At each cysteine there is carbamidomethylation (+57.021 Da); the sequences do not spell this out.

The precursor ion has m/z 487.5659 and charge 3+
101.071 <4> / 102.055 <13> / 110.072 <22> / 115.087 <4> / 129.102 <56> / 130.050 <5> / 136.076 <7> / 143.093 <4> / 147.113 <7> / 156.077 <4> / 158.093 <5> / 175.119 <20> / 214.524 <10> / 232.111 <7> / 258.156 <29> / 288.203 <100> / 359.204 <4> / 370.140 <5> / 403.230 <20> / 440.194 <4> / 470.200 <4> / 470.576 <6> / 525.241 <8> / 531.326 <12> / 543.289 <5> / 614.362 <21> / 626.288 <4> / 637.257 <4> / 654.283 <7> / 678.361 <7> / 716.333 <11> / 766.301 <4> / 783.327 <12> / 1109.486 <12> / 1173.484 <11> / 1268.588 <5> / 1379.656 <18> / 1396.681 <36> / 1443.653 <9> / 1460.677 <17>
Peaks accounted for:
ion	m/z
y1 +R	175.119
y2 +L	288.203
y3 +D	403.230
y4 +K	531.326
y5 +M[Oxidation]	678.361
b4	525.241
b5 +E	654.283
b6 +E	783.327
b9 +M[Oxidation]KD	1173.484
y1-NH3	158.093
y5-CH4SO	614.362
y10-CH4SO	1268.588
b5-NH3	637.257
b6-NH3	766.301
b9-CH4SO	1109.486
a5	626.288
precursor	1460.677
immonium E	102.055
immonium H	110.072
Call: KNH[Oxidation]EEEM[Oxidation]KDLR, 70% or none of these, 30%

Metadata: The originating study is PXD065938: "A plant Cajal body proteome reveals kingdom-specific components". The sample was prepared from Nicotiana benthamiana. The enzyme used for digestion was trypsin. Charge deconvolution was applied to those fragments whose charge was readable.